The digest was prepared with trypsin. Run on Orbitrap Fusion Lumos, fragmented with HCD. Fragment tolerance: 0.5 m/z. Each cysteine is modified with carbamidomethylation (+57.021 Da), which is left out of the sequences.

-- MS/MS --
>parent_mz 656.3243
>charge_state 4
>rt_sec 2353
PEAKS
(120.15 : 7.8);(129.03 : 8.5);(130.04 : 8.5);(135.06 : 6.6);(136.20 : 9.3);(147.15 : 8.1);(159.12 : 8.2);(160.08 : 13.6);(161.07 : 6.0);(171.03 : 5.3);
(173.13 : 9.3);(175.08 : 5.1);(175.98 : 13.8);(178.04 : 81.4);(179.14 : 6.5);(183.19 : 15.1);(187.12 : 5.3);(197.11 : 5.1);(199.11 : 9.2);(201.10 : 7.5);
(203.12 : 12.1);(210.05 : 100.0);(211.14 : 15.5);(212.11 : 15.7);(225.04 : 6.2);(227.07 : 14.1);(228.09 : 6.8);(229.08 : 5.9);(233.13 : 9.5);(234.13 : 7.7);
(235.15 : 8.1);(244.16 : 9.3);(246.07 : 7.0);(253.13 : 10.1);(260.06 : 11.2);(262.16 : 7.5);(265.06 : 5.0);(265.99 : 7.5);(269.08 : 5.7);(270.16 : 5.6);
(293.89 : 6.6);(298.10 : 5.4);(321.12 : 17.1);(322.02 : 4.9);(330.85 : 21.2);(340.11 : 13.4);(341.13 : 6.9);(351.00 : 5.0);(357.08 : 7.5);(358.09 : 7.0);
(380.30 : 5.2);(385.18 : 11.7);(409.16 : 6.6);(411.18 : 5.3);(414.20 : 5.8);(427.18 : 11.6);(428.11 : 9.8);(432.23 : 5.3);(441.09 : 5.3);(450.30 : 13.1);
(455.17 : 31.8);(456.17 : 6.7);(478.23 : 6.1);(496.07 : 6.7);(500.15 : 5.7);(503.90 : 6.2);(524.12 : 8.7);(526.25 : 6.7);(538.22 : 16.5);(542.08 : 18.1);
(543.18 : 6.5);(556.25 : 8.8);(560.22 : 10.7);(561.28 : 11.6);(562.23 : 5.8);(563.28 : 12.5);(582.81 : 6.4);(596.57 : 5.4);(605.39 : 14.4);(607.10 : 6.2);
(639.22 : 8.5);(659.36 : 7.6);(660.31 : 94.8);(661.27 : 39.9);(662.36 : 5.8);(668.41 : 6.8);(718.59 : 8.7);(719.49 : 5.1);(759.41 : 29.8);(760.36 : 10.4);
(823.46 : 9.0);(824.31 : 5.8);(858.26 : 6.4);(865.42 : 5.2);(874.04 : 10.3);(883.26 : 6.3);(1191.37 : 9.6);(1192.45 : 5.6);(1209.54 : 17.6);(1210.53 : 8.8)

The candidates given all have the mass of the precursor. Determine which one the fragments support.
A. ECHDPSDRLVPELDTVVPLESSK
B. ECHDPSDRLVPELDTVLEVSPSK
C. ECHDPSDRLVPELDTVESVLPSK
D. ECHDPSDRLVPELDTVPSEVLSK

ECHDPSDRLVPELDTVVPLESSK, labeled A. The number of matched b and y ions is 20 for A, 17 for B, 16 for C and 14 for D.

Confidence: 0.99
Annotated peaks:
m/z 147.15: y1
m/z 321.12: y3
m/z 450.30: y4
m/z 563.28: y5
m/z 660.31: y6
m/z 330.85: y6 2+
m/z 759.41: y7
m/z 380.30: y7 2+
m/z 427.18: b3
m/z 542.08: b4
m/z 639.22: b5
m/z 1209.54: b10
m/z 605.39: b10 2+
m/z 718.59: b12 2+
m/z 129.03: y1-H2O
m/z 432.23: y4-H2O
m/z 409.16: b3-H2O
m/z 524.12: b4-H2O
m/z 823.46: b14-H2O 2+
m/z 874.04: b15-H2O 2+
m/z 262.16: a2
m/z 543.18: b4 13C
m/z 661.27: y6 13C
m/z 760.36: y7 13C
m/z 1210.53: b10 13C